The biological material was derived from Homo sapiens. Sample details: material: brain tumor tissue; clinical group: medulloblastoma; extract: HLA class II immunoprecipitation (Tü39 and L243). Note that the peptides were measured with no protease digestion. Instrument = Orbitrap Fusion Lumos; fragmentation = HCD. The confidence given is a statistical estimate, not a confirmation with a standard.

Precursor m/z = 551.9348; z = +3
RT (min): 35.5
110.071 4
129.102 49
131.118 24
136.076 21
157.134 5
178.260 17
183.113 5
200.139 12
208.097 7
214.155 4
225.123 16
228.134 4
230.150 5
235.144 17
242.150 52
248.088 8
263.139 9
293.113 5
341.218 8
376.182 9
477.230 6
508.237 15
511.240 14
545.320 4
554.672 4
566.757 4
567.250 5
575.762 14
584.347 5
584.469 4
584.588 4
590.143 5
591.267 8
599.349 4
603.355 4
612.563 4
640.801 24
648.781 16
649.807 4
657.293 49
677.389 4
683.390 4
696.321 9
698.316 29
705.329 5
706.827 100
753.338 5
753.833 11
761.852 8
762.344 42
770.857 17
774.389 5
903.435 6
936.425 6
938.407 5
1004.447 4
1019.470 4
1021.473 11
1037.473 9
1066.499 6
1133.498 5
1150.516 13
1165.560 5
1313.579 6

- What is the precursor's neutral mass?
  1652.783 Da; that is (m/z − 1.00728) times 3.

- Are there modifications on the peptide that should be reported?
  None.

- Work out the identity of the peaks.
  {"248.088": "y2", "376.182": "y3", "477.230": "y4", "1021.473": "y9", "511.240": "y9(2+)", "1150.516": "y10", "575.762": "y10(2+)", "1313.579": "y11", "657.293": "y11(2+)", "706.827": "y12(2+)", "770.857": "y13(2+)", "242.150": "b2", "341.218": "b3", "1004.447": "y9-17", "1133.498": "y10-17", "566.757": "y10-18(2+)", "567.250": "y10-17(2+)", "648.781": "y11-17(2+)", "698.316": "y12-17(2+)", "761.852": "y13-18(2+)", "762.344": "y13-17(2+)", "225.123": "b2-17", "214.155": "a2", "200.139": "int. QV-28", "228.134": "int. QV", "230.150": "int. TK", "235.144": "int. VY-28", "263.139": "int. VY", "293.113": "int. YE", "136.076": "imm Y"}

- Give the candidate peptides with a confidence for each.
  IQVYEGERAMTKDN, very strong

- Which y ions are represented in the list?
  y2, y3, y4, y9, y10, y11, y12 and y13.

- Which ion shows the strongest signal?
  m/z 706.827 is identified as y12(2+), representing the last 12 residues (VYEGERAMTKDN), charge 2+.